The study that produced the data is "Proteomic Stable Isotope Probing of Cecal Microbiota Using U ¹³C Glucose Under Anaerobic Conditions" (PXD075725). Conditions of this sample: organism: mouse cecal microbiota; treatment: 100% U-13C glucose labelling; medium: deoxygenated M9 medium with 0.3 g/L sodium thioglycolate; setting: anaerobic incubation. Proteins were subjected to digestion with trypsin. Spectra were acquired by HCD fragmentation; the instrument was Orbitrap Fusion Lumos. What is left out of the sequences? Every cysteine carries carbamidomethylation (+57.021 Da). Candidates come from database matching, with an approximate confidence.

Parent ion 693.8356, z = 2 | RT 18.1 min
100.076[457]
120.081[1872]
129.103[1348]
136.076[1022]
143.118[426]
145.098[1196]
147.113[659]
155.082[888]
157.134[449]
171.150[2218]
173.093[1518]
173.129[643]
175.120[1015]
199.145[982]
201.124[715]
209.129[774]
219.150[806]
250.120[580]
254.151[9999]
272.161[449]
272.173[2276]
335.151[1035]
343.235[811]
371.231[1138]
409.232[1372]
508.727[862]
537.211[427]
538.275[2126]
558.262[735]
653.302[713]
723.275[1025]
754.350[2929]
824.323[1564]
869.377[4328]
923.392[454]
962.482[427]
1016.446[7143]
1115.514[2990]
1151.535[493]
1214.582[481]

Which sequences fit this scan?
* ATVVFDTDEHPR - 0.99

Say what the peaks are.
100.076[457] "?"
120.081[1872] "imm. F"
129.103[1348] "?"
136.076[1022] "?"
143.118[426] "?"
145.098[1196] "a_2"
147.113[659] "?"
155.082[888] "b_2-H2O"
157.134[449] "?"
171.150[2218] "int(VV-CO)"
173.093[1518] "b_2"
173.129[643] "int(TV-CO)"
175.120[1015] "y_1"
199.145[982] "int(VV)"
201.124[715] "int(TV)"
209.129[774] "?"
219.150[806] "?"
250.120[580] "?"
254.151[9999] "b_3-H2O"
272.161[449] "b_3"
272.173[2276] "y_2"
335.151[1035] "?"
343.235[811] "a_4"
371.231[1138] "b_4"
409.232[1372] "y_3"
508.727[862] "y_8^2"
537.211[427] "?"
538.275[2126] "y_4"
558.262[735] "?"
653.302[713] "y_5"
723.275[1025] "?"
754.350[2929] "y_6"
824.323[1564] "?"
869.377[4328] "y_7"
923.392[454] "?"
962.482[427] "?"
1016.446[7143] "y_8"
1115.514[2990] "b_10"
1151.535[493] "?"
1214.582[481] "y_10"

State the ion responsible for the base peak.
m/z 254.151 = b_3-H2O; the first 3 residues (ATV), charge 1+ after loss of water.

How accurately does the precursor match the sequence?
By calculation the m/z is 693.8360, which means an error of -0.6 ppm.

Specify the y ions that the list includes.
y1, y2, y3, y4, y5, y6, y7, y8 and y10.

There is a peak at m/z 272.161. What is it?
The identity of the m/z 272.161 peak is b_3: the first 3 residues (ATV), charge 1+.